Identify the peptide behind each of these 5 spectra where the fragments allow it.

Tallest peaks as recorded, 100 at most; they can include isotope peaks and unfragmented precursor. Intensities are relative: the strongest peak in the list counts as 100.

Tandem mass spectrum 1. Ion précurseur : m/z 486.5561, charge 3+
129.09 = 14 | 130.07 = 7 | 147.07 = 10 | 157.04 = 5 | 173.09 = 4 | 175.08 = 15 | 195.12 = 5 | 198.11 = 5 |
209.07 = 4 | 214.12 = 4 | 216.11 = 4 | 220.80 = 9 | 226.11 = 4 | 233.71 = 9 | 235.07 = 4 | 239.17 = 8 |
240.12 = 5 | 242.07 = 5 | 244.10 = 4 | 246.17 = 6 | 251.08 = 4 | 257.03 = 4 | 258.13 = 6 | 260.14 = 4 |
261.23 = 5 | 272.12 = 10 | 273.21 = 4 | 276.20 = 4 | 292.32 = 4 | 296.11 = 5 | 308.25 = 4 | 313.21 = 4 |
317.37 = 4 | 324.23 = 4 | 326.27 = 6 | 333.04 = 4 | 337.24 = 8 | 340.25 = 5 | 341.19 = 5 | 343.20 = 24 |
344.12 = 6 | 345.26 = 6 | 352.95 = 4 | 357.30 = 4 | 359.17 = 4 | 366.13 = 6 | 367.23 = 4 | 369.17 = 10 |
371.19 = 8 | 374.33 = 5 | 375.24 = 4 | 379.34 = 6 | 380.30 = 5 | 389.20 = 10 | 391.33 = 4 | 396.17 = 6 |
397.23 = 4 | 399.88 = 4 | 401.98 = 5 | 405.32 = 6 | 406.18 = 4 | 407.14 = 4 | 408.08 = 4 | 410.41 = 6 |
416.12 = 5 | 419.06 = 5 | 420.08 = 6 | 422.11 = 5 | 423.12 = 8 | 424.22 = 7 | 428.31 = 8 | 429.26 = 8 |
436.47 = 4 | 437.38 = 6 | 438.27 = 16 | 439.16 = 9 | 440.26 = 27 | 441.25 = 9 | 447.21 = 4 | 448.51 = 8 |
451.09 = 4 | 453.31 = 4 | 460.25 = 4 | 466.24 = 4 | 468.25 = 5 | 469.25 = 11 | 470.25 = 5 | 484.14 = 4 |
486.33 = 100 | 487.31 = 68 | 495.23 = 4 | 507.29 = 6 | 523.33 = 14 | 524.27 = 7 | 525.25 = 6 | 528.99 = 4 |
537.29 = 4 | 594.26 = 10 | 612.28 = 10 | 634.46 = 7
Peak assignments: 175.08 (y1), 246.17 (y2), 343.20 (y3), 440.26 (y4), 220.80 (y4++), 129.09 (b2), 216.11 (b3), 612.28 (b7), 523.33 (y5-H3PO4), 198.11 (b3-H2O), 441.25 (y4 isotope)
Call: GASAHTSPQT(ph)PPAR
How sure: 0.95
Elemental formula: C57H93N20O23P
Theoretical neutral mass: 1456.6460 Da
Precursor error: +0.3 ppm
Protein match: GTPase-activating Rap/Ran-GAP domain-like protein 3 (Garnl3, Q3V0G7)
Order not shown by the fragments: G1-A2, A4-S7, P8-T10

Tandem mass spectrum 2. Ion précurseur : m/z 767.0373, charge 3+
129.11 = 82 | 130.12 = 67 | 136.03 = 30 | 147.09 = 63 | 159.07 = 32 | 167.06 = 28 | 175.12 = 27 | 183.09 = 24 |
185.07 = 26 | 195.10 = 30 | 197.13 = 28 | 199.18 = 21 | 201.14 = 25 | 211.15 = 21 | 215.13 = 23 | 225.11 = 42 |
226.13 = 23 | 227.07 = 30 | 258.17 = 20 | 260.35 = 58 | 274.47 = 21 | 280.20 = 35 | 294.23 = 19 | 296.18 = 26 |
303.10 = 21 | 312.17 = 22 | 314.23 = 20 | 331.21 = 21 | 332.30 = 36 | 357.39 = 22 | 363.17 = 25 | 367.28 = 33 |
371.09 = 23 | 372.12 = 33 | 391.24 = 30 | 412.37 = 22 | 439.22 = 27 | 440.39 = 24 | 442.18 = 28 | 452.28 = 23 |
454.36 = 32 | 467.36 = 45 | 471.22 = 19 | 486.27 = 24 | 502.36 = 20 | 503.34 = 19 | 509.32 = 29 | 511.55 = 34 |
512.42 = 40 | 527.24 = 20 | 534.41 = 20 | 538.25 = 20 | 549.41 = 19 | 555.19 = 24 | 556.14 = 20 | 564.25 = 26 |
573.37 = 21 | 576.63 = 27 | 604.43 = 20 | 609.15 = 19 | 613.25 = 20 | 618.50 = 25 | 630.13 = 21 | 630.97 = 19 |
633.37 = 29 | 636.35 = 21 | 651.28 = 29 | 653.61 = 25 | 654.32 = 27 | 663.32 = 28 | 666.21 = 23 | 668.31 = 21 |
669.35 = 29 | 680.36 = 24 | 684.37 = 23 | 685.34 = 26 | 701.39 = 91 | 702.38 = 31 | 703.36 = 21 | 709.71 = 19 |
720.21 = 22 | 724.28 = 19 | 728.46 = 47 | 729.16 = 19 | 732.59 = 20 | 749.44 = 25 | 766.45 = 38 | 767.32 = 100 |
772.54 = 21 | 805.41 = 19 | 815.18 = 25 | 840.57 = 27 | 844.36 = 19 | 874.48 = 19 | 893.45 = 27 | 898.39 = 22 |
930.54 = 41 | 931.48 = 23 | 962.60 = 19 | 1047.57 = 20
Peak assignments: 147.09 (y1), 260.35 (y2), 331.21 (y3), 604.43 (y6), 701.39 (y7), 772.54 (y8), 930.54 (y10), 534.41 (y11++), 728.46 (y15++), 840.57 (y17++), 844.36 (b7), 573.37 (b10++), 129.11 (y1-H2O), 314.23 (y3-NH3), 312.17 (b3-H3PO4), 1047.57 (b10-H3PO4), 636.35 (b12-H3PO4++), 215.13 (a2), 685.34 (b12++ or y14++), 702.38 (y7 isotope)
Call: ELS(ph)PLSHSTLSHGTAPGSEALK
How sure: 0.95
Elemental formula: C95H156N27O37P
Theoretical neutral mass: 2298.0893 Da
Precursor error: +0.3 ppm
Protein match: Transcription factor HIVEP3 (Hivep3, A2A884)
Order not shown by the fragments: E1-L5, S6-H7, S8-L10, G13-T14, G17-E19

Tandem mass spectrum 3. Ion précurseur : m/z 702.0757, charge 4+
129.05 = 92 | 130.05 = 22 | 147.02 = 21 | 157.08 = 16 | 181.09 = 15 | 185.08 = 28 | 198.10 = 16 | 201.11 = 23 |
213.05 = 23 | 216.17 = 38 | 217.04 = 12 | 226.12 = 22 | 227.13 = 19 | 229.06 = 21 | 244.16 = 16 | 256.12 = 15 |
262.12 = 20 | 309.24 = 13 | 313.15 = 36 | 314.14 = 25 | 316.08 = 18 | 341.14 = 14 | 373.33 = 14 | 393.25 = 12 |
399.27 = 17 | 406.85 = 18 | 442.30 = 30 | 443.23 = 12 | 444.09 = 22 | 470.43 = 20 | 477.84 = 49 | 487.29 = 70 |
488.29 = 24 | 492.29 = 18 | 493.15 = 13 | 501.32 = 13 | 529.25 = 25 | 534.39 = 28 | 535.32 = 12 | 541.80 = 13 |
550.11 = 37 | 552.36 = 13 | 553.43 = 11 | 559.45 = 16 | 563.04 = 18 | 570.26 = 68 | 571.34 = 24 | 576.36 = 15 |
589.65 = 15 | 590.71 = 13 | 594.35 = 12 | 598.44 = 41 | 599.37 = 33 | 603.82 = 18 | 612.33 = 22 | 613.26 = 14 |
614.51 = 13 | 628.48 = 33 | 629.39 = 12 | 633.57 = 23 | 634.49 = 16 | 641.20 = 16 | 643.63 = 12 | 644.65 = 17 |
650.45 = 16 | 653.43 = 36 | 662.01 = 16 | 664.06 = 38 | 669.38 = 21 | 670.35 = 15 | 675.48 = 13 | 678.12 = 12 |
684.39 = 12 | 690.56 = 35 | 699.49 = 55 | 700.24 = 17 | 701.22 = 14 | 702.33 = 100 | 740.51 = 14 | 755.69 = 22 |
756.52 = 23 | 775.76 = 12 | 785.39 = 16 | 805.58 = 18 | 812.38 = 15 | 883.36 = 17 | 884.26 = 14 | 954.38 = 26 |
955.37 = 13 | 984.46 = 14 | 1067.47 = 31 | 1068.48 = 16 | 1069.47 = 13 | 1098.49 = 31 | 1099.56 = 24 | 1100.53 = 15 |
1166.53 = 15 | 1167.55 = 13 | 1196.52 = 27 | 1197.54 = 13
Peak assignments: 147.02 (y1), 262.12 (y2), 487.29 (y4), 883.36 (y7), 442.30 (y7++), 984.46 (y8), 1196.52 (y10), 740.51 (y13++), 229.06 (b2), 316.08 (b3), 598.44 (b6), 628.48 (b11++), 664.06 (b12++), 699.49 (b13++), 805.58 (b15++), 129.05 (y1-H2O), 785.39 (y7-H3PO4), 1098.49 (y10-H3PO4), 690.56 (b13-H2O++), 201.11 (a2), 244.16 (y2-H2O or y4++), 488.29 (y4 isotope)
Call: MPSKPGEDFEHAALVPDTSKT(ph)PQDK
How sure: 0.90
Close rivals: MPSKPGEDFEHAALVPDTS(ph)KTPQDK, 0.10
Too few site-determining ions to place the modification firmly.
Elemental formula: C118H186N31O44PS
Theoretical neutral mass: 2804.2728 Da
Precursor error: +0.3 ppm
Protein match: Microtubule-associated protein 2 (Map2, P20357)
Order not shown by the fragments: M1-P2, K4-G6, E7-H11, L14-V15, P16-D17, S19-T21, P22-Q23

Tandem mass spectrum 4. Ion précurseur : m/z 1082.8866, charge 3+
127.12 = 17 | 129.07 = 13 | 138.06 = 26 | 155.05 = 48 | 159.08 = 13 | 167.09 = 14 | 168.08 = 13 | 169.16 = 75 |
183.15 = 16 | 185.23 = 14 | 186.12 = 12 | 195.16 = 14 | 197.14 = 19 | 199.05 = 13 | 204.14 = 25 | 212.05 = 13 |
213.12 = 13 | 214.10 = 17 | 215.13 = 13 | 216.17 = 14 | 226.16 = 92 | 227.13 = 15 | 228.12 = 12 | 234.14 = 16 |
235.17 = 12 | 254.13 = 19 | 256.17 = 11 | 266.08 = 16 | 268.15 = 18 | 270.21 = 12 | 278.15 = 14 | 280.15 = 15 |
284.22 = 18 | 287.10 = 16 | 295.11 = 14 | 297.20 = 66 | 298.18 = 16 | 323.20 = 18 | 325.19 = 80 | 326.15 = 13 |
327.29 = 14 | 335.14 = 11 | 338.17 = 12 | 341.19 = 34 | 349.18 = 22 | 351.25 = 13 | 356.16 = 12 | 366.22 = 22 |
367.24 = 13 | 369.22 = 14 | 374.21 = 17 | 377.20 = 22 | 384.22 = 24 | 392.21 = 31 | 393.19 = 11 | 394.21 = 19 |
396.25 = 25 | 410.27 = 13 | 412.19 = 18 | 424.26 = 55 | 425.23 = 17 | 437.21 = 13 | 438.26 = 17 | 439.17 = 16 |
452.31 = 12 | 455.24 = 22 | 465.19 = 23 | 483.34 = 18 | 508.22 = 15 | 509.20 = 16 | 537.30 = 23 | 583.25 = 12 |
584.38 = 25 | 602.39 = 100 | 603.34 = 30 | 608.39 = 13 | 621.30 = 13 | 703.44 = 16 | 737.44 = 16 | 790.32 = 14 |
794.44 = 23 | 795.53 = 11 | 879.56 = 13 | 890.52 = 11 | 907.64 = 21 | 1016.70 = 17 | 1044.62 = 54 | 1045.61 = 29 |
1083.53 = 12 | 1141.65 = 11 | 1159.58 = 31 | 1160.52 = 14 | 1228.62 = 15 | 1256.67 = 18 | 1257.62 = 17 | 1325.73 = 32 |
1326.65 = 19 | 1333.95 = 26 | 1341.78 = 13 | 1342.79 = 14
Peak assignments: 234.14 (y2), 335.14 (y3), 392.21 (y4), 602.39 (y6), 703.44 (y7), 790.32 (y8), 1159.58 (y12), 159.08 (b2), 287.10 (b4), 384.22 (b5), 483.34 (b6), 1044.62 (b22++), 129.07 (y1-H2O), 216.17 (y2-H2O), 374.21 (y4-H2O), 584.38 (y6-H2O), 1141.65 (y12-H2O), 1228.62 (y13-H3PO4), 1325.73 (y14-H3PO4), 212.05 (b3-H2O), 366.22 (b5-H2O), 465.19 (b6-H2O), 393.19 (y4 isotope), 603.34 (y6 isotope), 1160.52 (y12 isotope)
Call: ASAGPVPGAVVIAEGLHPSLPS(ph)PTGNSTPLGTSK
How sure: 0.65
Close rivals: ASAGPVPGAVVIAEGLHPSLPSPTGNS(ph)TPLGTSK, 0.10; ASAGPVPGAVVIAEGLHPS(ph)LPSPTGNSTPLGTSK, 0.05
Too few site-determining ions to place the modification firmly.

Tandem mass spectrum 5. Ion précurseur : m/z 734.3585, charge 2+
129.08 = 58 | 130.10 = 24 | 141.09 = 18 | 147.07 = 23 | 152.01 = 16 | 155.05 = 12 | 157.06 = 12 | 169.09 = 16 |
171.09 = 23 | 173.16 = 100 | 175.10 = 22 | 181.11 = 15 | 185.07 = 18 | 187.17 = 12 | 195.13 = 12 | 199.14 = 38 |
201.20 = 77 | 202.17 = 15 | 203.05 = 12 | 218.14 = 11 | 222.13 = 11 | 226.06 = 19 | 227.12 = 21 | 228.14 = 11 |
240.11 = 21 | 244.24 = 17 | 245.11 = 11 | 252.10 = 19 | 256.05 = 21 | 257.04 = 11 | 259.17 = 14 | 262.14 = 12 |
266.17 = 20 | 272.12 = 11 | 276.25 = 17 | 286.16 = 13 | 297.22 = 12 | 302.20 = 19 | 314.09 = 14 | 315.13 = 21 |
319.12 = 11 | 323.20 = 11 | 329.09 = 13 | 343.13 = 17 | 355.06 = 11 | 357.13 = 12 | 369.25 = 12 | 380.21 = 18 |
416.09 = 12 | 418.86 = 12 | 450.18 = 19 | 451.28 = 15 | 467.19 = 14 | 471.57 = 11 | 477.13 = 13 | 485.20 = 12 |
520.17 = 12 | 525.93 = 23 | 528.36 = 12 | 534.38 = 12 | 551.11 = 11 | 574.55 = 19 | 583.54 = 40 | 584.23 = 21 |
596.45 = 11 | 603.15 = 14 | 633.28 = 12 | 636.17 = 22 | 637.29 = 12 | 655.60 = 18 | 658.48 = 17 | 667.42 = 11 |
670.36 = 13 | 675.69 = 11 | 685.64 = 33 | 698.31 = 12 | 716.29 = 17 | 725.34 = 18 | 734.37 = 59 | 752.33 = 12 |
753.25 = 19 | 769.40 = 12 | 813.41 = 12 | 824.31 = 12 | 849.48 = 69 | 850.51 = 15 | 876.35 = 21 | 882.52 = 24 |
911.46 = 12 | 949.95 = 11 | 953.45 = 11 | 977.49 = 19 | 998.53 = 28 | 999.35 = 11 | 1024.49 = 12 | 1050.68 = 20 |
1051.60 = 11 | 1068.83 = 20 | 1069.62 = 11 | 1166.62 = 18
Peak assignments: nothing assigned
Call: unassigned

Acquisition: Biological source: Mus musculus. The instrument used was Orbitrap Fusion Lumos. Fragment masses are of low resolution, good to about 0.5 m/z.